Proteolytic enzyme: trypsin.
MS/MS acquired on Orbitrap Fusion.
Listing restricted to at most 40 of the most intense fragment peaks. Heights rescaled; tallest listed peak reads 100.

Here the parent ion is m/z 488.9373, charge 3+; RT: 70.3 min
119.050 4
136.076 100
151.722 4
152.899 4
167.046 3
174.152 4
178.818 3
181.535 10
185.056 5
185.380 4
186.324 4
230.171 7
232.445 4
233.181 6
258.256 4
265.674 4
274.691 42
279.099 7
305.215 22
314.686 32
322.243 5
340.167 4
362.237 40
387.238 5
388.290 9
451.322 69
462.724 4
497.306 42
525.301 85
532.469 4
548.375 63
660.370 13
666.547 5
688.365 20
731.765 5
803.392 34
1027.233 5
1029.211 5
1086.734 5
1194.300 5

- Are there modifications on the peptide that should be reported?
  Yes. To report: a TMTpro tag on the N-terminus and a TMTpro tag on K7.

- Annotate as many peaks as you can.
  136.076 is imm Y; 274.691 is y2++; 279.099 is int(YD); 305.215 is cleaved tag; 362.237 is b1; 451.322 is y1; 497.306 is a2; 525.301 is b2; 548.375 is y2; 660.370 is a3; 688.365 is b3; 803.392 is b4

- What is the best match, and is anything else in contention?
  - (tmtpro)-GYYDNPK(tmtpro) (confidence 99%)

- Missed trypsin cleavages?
  Missed sites: 0.

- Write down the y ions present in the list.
  y1 and y2.